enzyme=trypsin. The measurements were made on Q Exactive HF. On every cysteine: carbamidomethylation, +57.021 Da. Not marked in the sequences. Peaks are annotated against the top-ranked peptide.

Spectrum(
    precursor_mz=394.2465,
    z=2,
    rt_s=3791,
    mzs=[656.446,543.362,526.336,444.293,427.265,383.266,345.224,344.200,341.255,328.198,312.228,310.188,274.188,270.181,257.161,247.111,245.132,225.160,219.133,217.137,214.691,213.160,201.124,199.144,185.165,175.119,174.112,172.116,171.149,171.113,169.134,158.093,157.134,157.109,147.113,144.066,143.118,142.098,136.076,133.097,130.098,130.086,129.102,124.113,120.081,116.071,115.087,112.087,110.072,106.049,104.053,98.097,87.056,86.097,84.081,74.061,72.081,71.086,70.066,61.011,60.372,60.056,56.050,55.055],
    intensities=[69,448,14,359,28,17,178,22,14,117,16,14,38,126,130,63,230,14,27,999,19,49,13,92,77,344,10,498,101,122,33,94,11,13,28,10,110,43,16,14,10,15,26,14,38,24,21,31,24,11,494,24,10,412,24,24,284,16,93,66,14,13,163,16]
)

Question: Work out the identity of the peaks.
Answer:
175.119 → y1 +R
274.188 → y2 +V
345.224 → y3 +A
444.293 → y4 +V
543.362 → y5 +V
656.446 → y6 +L
245.132 → b2 +ML
344.200 → b3 +V
157.109 → y1-H2O
158.093 → y1-NH3
257.161 → y2-NH3
328.198 → y3-NH3
427.265 → y4-NH3
526.336 → y5-NH3
217.137 → a2
143.118 → int VA-CO
171.113 → int VA
171.149 → int VV-CO
185.165 → int LV-CO
199.144 → int VV
213.160 → int LV
270.181 → int VVA
312.228 → int LVV
383.266 → int LVVA
72.081 → immonium V
86.097 → immonium L/I
104.053 → immonium M
112.087 → immonium R-NH3

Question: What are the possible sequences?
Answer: MLVVAVR
P(correct): 0.99

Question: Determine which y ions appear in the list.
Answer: y1, y2, y3, y4, y5 and y6.

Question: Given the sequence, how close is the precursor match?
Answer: The m/z should be 394.2466 in theory, so the error is -0.2 ppm.